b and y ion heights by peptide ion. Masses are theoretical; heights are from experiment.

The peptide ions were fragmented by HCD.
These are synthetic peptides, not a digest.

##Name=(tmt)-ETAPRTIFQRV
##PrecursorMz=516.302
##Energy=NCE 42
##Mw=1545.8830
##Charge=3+
#Peak m/z;abundance;annotation
118.086;6;y1
274.187;6;y2
275.161;1;y4²⁺
359.213;40;b1
392.729;29;b5²⁺
402.246;16;y3
443.253;21;b6²⁺
460.260;77;b2
499.795;36;b7²⁺
508.804;5;y8²⁺
531.298;100;b3
544.322;5;y9²⁺
549.314;46;y4
573.329;40;b8²⁺
594.846;17;y10²⁺
628.350;8;b4
637.359;33;b9²⁺
662.398;20;y5
763.446;28;y6
885.499;2;b6
1145.652;1;b8

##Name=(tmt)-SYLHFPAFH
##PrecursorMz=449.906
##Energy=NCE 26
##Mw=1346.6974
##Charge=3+
#Peak m/z;abundance;annotation
156.077;56;y1
236.121;4;y4²⁺
303.145;20;y2
317.202;2;b1
365.708;77;b4²⁺
374.182;6;y3
378.185;5;y6²⁺
439.242;20;b5²⁺
471.235;54;y4
480.266;20;b2
487.768;4;b6²⁺
523.287;16;b7²⁺
593.350;100;b3
596.821;9;b8²⁺
618.303;22;y5
730.409;28;b4
755.362;6;y6
877.477;8;b5

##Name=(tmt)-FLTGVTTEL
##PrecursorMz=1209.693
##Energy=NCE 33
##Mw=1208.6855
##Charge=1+
#Peak m/z;abundance;annotation
261.145;1;y2
362.192;2;y3
377.239;81;b1
463.240;2;y4
490.323;77;b2
591.370;63;b3
648.392;100;b4
720.377;1;y7
747.460;94;b5
833.461;1;y8
848.508;45;b6
949.556;20;b7
1078.598;30;b8

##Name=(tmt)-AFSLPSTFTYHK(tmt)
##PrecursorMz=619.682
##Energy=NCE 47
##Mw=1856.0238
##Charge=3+
#Peak m/z;abundance;annotation
257.171;34;y2²⁺
301.207;30;b1
338.703;3;y3²⁺
376.276;86;y1
448.276;36;b2
513.335;46;y2
535.308;100;b3
648.392;66;b4
676.398;10;y3
745.445;2;b5
777.446;5;y4
832.477;6;b6
924.514;1;y5
933.524;2;b7

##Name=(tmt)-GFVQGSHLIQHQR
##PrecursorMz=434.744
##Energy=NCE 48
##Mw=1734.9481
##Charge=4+
#Peak m/z;abundance;annotation
175.119;22;y1
287.192;100;b1
303.178;14;y2
434.260;68;b2
440.236;14;y3
471.753;1;b7²⁺
533.328;12;b3
568.295;11;y4
661.387;3;b4
681.379;17;y5
718.409;3;b5
794.463;10;y6
805.441;3;b6

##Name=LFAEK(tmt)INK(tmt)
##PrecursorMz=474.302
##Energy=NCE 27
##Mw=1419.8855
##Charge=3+
#Peak m/z;abundance;annotation
261.160;18;b2
302.205;1;y3²⁺
332.197;5;b3
376.276;26;y1
409.752;11;b5²⁺
461.239;1;b4
466.294;3;b6²⁺
480.834;24;y4²⁺
490.319;39;y2
523.316;3;b7²⁺
545.355;26;y5²⁺
580.874;100;y6²⁺
603.403;16;y3
654.408;19;y7²⁺
818.497;2;b5

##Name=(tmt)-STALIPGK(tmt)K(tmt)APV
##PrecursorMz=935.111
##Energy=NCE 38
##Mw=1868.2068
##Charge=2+
#Peak m/z;abundance;annotation
215.139;3;y2
317.202;13;b1
418.250;14;b2
489.287;43;b3
577.887;29;y7²⁺
602.371;100;b4
634.429;7;y8²⁺
643.434;6;y4
715.455;72;b5
792.526;25;b9²⁺
828.045;28;b10²⁺
1057.713;5;y6
1154.766;100;y7
1226.787;5;b8
1267.850;11;y8
1380.934;3;y9

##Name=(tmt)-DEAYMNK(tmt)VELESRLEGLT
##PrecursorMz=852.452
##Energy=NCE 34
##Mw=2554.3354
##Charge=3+
#Peak m/z;abundance;annotation
120.066;9;y1
345.197;78;b1
474.240;42;b2
545.277;38;b3
655.844;79;b7²⁺
705.379;52;b8²⁺
708.340;40;b4
769.900;100;b9²⁺
775.431;80;y7
801.967;22;y12²⁺
826.442;46;b10²⁺
839.381;21;b5
858.988;14;y13²⁺
890.963;79;b11²⁺
904.473;15;y8
924.509;17;y14²⁺
934.479;19;b12²⁺
953.424;16;b6
1006.040;15;y15²⁺
1017.557;31;y9
1041.559;20;y16²⁺
1106.080;31;y17²⁺
1133.593;10;b15²⁺
1146.600;26;y10
1245.668;16;y11

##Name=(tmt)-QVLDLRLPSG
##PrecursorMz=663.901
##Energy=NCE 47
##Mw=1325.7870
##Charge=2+
#Peak m/z;abundance;annotation
163.071;8;y2
260.124;84;y3
358.229;100;b1
373.208;12;y4
457.297;61;b2
477.800;6;b6²⁺
529.309;10;y5
570.381;24;b3
642.393;91;y6
685.408;91;b4
757.420;4;y7
798.492;15;b5
870.504;3;y8
969.573;3;y9

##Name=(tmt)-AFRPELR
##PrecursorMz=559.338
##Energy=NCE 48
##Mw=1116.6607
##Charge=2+
#Peak m/z;abundance;annotation
175.119;100;y1
288.203;90;y2
301.207;58;b1
351.218;3;b4²⁺
415.740;11;b5²⁺
448.276;37;b2
472.282;3;b6²⁺
514.298;29;y4
604.377;5;b3
830.472;8;b5

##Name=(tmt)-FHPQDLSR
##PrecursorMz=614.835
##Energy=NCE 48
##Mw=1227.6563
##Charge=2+
#Peak m/z;abundance;annotation
175.119;77;y1
262.151;14;y2
375.235;48;y3
377.239;100;b1
427.722;2;b5²⁺
490.262;5;y4
514.298;38;b2
618.321;5;y5
715.373;13;y6
854.436;2;b5

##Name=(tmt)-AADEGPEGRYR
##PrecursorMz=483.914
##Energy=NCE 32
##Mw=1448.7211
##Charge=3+
#Peak m/z;abundance;annotation
175.119;12;y1
276.156;30;y4²⁺
301.207;4;b1
338.182;3;y2
372.244;5;b2
389.204;6;y6²⁺
417.714;77;y7²⁺
482.236;100;y8²⁺
487.271;80;b3
551.305;3;y4
556.780;5;b9²⁺
575.268;4;y10²⁺
616.314;30;b4
638.312;7;b10²⁺
673.335;20;b5
680.347;2;y5
777.400;2;y6
834.422;1;y7
899.431;8;b7

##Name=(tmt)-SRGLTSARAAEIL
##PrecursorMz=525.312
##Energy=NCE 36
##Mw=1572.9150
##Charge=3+
#Peak m/z;abundance;annotation
132.102;83;y1
237.155;38;b2²⁺
245.186;31;y2
265.666;10;b3²⁺
322.208;7;b4²⁺
372.732;7;b5²⁺
416.248;7;b6²⁺
451.766;10;b7²⁺
529.817;7;b8²⁺
600.854;10;b10²⁺
665.375;100;b11²⁺
721.917;21;b12²⁺
743.441;7;y7
830.473;10;y8
831.489;3;b6
931.521;7;y9
1044.605;3;y10
1101.626;7;y11